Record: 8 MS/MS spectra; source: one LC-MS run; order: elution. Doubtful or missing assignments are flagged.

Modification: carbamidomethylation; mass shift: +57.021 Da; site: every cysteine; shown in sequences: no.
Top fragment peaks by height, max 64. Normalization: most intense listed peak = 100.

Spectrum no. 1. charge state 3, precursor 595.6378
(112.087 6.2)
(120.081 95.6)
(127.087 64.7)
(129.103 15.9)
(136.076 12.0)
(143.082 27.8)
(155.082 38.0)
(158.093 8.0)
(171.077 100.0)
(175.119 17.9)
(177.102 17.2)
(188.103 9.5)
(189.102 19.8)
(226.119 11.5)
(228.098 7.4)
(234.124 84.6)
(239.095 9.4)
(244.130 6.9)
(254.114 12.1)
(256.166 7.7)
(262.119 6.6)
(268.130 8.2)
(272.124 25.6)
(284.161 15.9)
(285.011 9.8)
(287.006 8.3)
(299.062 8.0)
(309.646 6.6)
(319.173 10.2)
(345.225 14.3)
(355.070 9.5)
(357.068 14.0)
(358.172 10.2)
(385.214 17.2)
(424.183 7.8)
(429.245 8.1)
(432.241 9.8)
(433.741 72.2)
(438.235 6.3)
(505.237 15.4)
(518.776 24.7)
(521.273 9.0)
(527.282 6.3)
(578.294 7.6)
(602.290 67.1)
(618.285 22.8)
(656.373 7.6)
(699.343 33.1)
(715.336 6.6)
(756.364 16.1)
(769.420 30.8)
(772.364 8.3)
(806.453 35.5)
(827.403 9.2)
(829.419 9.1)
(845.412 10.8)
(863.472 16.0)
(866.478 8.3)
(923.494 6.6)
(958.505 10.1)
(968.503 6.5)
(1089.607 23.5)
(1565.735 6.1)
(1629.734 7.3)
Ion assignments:
112.087  imm. R-NH3
127.087  a2
155.082  b2
158.093  y1-NH3
175.119  y1
226.119  internal-AGP
268.130  b3
284.161  internal-P(+15.99)GL
319.173  y3
505.237  y5
521.273  b6
578.294  b7
602.290  y6
699.343  y7
756.364  y8
827.403  y9
845.412  b10
958.505  b11
Plausible peptides:
* GPP(+15.99)GPVGPP(+15.99)GLAGPPGESGR - 60%

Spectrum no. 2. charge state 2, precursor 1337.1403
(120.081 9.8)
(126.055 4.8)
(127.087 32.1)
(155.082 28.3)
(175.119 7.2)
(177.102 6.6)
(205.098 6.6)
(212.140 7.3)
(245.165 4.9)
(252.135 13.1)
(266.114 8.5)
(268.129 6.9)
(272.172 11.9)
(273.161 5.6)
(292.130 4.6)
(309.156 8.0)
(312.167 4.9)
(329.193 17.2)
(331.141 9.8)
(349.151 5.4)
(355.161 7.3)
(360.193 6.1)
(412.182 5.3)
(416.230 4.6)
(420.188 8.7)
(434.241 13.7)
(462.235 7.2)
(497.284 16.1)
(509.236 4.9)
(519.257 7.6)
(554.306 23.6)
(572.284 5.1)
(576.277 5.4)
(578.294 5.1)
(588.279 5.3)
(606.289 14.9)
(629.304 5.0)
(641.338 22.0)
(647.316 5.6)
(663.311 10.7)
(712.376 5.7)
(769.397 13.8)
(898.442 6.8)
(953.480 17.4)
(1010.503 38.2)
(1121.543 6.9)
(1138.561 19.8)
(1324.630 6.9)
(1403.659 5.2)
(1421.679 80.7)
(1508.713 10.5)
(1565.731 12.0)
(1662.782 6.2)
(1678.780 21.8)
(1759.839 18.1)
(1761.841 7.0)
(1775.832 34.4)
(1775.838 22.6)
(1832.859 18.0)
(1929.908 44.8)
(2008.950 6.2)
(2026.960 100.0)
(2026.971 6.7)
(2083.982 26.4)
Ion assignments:
120.081  imm. F
127.087  internal-GP-CO
155.082  internal-GP
175.119  y1
177.102  a2
205.098  b2
252.135  internal-GPP
268.129  internal-GPP(+15.99)
272.172  y2
292.130  b3
309.156  internal-GPPG
312.167  y3-NH3
329.193  y3
331.141  b4-H2O
349.151  b4
355.161  internal-PP(+15.99)GS
412.182  internal-PGEQ
434.241  a5
462.235  b5
497.284  y5
509.236  internal-PGPP(+15.99)GS
519.257  internal-PPGPP(+15.99)G
554.306  y6
572.284  b6-H2O
629.304  b7-H2O
641.338  y7
647.316  b7
712.376  y8
769.397  y9
898.442  b10
953.480  y11
1010.503  y12
1121.543  y13-NH3
1138.561  y13
1324.630  y15
1403.659  y16-H2O
1421.679  y16
1508.713  y17
1565.731  y18
1678.780  y19
1775.832  y20
1832.859  y21
1929.908  y22
2008.950  y23-H2O
2026.960  y23
2083.982  y24
Plausible peptides:
* GFSGLQGPPGPP(+15.99)GSPGEQGPSGASGPAGPR - 70%

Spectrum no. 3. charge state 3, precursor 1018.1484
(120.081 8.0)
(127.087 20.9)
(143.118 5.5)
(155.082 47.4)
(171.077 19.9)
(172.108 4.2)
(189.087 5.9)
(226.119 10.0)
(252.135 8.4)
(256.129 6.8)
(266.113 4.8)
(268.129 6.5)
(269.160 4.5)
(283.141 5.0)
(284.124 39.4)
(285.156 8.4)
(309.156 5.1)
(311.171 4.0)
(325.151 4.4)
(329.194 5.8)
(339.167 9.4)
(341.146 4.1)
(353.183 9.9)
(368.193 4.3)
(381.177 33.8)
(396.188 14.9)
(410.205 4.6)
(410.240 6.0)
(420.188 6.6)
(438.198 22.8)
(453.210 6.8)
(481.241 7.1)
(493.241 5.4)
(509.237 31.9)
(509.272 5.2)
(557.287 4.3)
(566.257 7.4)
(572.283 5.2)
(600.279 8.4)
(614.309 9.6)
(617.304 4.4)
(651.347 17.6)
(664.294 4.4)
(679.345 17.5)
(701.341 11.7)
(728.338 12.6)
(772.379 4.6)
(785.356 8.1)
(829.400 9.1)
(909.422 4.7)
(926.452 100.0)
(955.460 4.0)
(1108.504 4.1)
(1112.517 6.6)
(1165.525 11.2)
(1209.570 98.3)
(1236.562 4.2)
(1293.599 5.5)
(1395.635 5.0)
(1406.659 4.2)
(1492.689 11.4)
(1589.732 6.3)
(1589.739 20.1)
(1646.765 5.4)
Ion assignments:
120.081  imm. F
127.087  internal-GP-CO
143.118  a2
155.082  internal-GP
171.077  internal-P(+15.99)G
226.119  internal-PQ
252.135  internal-GPP
266.113  internal-PGE-H2O
268.129  internal-P(+15.99)GP
283.141  internal-GPQ
284.124  internal-PGE
309.156  internal-GPPG
325.151  internal-GPP(+15.99)G
329.194  y3
339.167  internal-PP(+15.99)GA
341.146  internal-GEPG
381.177  internal-P(+15.99)GPP(+15.99)
396.188  internal-P(+15.99)GPQ
438.198  internal-P(+15.99)GPP(+15.99)G
453.210  internal-P(+15.99)GPQG
509.237  internal-P(+15.99)GPP(+15.99)GA
557.287  y5
600.279  internal-P(+15.99)GPQGF
614.309  y6
651.347  a8
679.345  b8
701.341  y7
772.379  y8
829.400  y9
909.422  y10-NH3
926.452  y10
1112.517  y12
1209.570  y13
1395.635  y15
1492.689  y16
1589.739  y17
1646.765  y18
Plausible peptides:
* GLP(+15.99)GPP(+15.99)GAP(+15.99)GPQGFQGPPGEPGEPGASGPMGPR - 30%

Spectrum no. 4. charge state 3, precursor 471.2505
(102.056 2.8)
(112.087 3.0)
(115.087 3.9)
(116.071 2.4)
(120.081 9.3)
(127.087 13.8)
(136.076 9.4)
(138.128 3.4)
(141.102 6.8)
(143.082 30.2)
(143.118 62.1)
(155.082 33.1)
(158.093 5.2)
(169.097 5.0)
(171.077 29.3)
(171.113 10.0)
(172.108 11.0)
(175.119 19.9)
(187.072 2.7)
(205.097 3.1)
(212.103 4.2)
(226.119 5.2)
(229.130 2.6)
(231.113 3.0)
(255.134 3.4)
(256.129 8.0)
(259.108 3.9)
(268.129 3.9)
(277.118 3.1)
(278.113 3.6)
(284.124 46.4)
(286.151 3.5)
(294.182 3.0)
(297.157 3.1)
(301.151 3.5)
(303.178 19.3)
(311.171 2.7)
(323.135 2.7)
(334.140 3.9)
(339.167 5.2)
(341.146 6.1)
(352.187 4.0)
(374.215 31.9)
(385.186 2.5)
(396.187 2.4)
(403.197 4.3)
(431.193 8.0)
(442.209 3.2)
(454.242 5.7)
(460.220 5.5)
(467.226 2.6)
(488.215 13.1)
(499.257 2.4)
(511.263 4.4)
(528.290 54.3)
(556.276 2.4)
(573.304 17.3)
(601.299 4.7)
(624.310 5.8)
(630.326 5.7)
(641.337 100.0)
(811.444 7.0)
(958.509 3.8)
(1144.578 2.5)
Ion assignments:
102.056  imm. E
112.087  imm. R-NH3
120.081  imm. F
127.087  internal-PG-CO
141.102  internal-PA-CO
143.082  internal-P(+15.99)G-CO
143.118  a2
155.082  internal-PG
158.093  y1-NH3
169.097  internal-PA
171.077  internal-P(+15.99)G
171.113  b2
175.119  y1
187.072  internal-GE
205.097  internal-FG
226.119  internal-GPA
229.130  y2-NH3
259.108  internal-EF-H2O
268.129  internal-P(+15.99)GP
277.118  internal-EF
284.124  internal-PGE
286.151  y3-NH3
297.157  internal-PAGA
303.178  y3
334.140  internal-GEF
339.167  internal-P(+15.99)GPA
374.215  y4
396.187  internal-P(+15.99)GPAG
431.193  internal-PGEF
454.242  y5-NH3
467.226  internal-P(+15.99)GPAGA
488.215  internal-PGEFG
511.263  y6-NH3
528.290  y6
573.304  a6
601.299  b6
624.310  y7-NH3
641.337  y7
811.444  y9
958.509  y10
1144.578  y12
Plausible peptides:
* GLPGEFGLP(+15.99)GPAGAR - 90%
Error: +2.9 ppm

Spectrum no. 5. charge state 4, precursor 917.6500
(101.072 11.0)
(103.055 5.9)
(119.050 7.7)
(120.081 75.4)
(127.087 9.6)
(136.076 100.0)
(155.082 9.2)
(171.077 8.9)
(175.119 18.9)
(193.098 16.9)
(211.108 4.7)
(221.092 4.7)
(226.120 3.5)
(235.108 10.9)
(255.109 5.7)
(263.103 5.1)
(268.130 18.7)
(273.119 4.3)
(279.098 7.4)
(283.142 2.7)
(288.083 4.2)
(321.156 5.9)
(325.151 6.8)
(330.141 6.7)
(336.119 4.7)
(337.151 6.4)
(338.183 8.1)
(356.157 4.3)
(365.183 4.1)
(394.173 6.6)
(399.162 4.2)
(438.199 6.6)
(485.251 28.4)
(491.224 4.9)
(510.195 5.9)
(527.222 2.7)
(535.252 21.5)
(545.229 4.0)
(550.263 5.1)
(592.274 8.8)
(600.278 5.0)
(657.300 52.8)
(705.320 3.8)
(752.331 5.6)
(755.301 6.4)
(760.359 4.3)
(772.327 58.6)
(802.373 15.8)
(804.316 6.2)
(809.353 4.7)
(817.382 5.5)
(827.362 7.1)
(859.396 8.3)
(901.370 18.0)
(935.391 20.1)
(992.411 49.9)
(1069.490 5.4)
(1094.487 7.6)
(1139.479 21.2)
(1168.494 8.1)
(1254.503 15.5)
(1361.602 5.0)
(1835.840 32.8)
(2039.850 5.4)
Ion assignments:
101.072  imm. Q
120.081  imm. F
127.087  internal-GP-CO
136.076  imm. Y
155.082  internal-GP
171.077  internal-P(+15.99)G
175.119  y1
193.098  internal-GY-CO
211.108  internal-PP(+15.99)
221.092  internal-GY
226.120  internal-GPA
235.108  internal-DF-CO
255.109  b3-H2O
263.103  internal-DF
268.130  internal-GPP(+15.99)
273.119  b3
279.098  internal-YD
283.142  internal-QGP
288.083  internal-DGD
321.156  y2-NH3
325.151  internal-GPP(+15.99)G
330.141  b4
336.119  internal-GYD
338.183  y2
356.157  internal-PSGGG
365.183  internal-PGP(+15.99)P
399.162  b5-H2O
438.199  internal-P(+15.99)GP(+15.99)PG
485.251  y3
527.222  b6-H2O
535.252  internal-PP(+15.99)GP(+15.99)PG
545.229  b6
600.278  y4
657.300  y5
752.331  b9-H2O
755.301  y6-NH3
772.327  y6
809.353  b10-H2O
827.362  b10
935.391  y7
992.411  y8
1094.487  b13
1139.479  y9
1254.503  y10
1361.602  b16
2039.850  y19
Plausible peptides:
* GSQGSQGPAGPP(+15.99)GP(+15.99)PGP(+15.99)PGP(+15.99)PGPSGGGYDFGYDGDFYR - 5%
* GSQGSQGPAGP(+15.99)PGP(+15.99)PGPP(+15.99)GP(+15.99)PGPSGGGYDFGYDGDFYR - 5%
* GSQGSQGPAGP(+15.99)PGP(+15.99)PGP(+15.99)PGPP(+15.99)GPSGGGYDFGYDGDFYR - 5%
* GSQGSQGPAGP(+15.99)PGPP(+15.99)GP(+15.99)PGP(+15.99)PGPSGGGYDFGYDGDFYR - 5%
Positional isomers that this scan does not fully resolve.

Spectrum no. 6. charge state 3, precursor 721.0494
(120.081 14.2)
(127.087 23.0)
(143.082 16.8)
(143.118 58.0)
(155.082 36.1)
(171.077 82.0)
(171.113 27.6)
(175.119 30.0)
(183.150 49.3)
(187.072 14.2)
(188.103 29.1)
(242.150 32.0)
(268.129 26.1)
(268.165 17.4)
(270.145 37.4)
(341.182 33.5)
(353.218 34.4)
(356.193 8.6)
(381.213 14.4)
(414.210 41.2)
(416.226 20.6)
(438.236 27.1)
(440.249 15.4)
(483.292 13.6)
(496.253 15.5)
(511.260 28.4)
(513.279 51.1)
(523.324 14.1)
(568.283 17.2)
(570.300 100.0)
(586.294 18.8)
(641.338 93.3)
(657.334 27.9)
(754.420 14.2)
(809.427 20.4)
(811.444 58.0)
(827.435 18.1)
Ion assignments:
127.087  internal-GP-CO
143.082  internal-P(+15.99)G-CO
143.118  a2
155.082  internal-GP
171.077  internal-P(+15.99)G
171.113  b2
175.119  y1
187.072  internal-GE
242.150  internal-GIA
268.129  internal-GPP(+15.99)
270.145  internal-P(+15.99)GV
341.182  b4
416.226  y4
440.249  b5
496.253  y5-NH3
513.279  y5
570.300  y6
641.338  y7
754.420  y8
811.444  y9
Plausible peptides:
* GLP(+15.99)GVAGSLGEP(+15.99)GP(+15.99)LGIAGPP(+15.99)GAR - 35%

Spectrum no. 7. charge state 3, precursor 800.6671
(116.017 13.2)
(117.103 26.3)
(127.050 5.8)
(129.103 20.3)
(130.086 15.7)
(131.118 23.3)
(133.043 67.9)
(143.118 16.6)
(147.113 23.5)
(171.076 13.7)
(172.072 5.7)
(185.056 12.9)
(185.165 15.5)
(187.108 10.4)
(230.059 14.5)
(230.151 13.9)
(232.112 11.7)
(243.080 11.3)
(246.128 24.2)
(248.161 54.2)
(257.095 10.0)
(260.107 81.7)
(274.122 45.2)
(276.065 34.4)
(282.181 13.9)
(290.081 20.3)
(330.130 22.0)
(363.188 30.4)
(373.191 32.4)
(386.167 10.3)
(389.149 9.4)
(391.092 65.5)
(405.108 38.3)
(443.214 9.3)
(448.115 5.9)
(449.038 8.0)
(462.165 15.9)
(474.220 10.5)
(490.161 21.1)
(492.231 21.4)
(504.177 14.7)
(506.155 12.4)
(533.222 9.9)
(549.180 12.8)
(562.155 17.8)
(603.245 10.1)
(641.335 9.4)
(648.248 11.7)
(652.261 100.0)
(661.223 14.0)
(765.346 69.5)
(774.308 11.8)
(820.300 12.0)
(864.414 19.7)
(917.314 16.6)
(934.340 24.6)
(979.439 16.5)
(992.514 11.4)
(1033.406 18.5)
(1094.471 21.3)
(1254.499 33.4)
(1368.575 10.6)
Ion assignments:
129.103  y1-H2O
130.086  y1-NH3
133.043  imm. C(cam)
147.113  y1
172.072  internal-GN
230.151  y2-H2O
232.112  a2
246.128  internal-CI-CO
248.161  y2
260.107  b2
274.122  internal-CI
276.065  internal-CD
290.081  internal-CE
330.130  internal-DDV
363.188  y3
373.191  b3
386.167  internal-N(+0.98)GNV
389.149  internal-ICD
391.092  internal-CDN(+0.98)
405.108  internal-CED
443.214  internal-DDVI
448.115  internal-CDN(+0.98)G
474.220  y4-H2O
490.161  internal-CDDV
492.231  y4
504.177  internal-ICDN(+0.98)
506.155  internal-CEDT
533.222  b4
549.180  internal-CICD
648.248  b5
652.261  y5
765.346  y6
820.300  b7
864.414  y7
917.314  b8-NH3
934.340  b8
979.439  y8
1033.406  b9
1094.471  y9
1254.499  y10
Plausible peptides:
* VCICDN(+0.98)GNVLCDDVICEDTK - 90%
Error: +1.9 ppm

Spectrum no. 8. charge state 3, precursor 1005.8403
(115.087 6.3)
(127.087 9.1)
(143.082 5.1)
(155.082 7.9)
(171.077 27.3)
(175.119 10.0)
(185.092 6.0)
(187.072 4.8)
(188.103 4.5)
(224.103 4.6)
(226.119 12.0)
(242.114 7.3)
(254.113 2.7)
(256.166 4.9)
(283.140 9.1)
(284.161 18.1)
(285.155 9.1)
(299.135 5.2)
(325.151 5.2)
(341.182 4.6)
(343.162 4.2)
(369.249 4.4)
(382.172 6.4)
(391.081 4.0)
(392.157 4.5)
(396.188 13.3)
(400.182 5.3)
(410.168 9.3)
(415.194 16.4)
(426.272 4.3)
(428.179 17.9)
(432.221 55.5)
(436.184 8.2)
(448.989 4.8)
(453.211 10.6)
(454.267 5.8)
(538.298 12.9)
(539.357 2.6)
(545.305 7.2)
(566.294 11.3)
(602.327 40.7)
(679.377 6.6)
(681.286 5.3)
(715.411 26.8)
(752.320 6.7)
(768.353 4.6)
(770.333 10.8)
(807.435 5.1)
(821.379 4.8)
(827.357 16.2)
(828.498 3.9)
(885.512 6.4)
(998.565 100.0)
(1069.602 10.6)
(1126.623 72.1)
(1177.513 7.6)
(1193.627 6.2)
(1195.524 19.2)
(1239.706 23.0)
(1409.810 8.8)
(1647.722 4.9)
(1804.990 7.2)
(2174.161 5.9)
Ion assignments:
127.087  a2
143.082  internal-P(+15.99)G-CO
155.082  b2
171.077  internal-P(+15.99)G
175.119  y1
185.092  internal-PS
187.072  internal-GE
224.103  b3-H2O
226.119  internal-AGP
242.114  b3
284.161  internal-P(+15.99)GI
299.135  b4
325.151  internal-GPP(+15.99)G
341.182  internal-GLP(+15.99)G
343.162  internal-P(+15.99)GTA
400.182  a5
410.168  b5-H2O
415.194  y4-NH3
428.179  b5
432.221  y4
454.267  internal-P(+15.99)GILG
545.305  y5
602.327  y6
681.286  b8-H2O
715.411  y7
752.320  b9-H2O
770.333  b9
827.357  b10
828.498  y8
885.512  y9
998.565  y10
1069.602  y11
1126.623  y12
1177.513  b14-H2O
1195.524  b14
1239.706  y13
1409.810  y15
Plausible peptides:
* GPSGEP(+15.99)GTAGPP(+15.99)GTP(+15.99)GP(+15.99)QGLLGAP(+15.99)GILGLP(+15.99)GSR - 70%

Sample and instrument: The origin of the sample is Equus caballus. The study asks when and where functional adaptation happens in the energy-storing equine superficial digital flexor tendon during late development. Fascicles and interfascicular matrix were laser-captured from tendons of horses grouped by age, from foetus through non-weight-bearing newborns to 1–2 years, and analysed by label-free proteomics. Conditions of this sample: material: superficial digital flexor tendon fascicles. Enzyme used for proteolysis: trypsin. MS used: Q Exactive.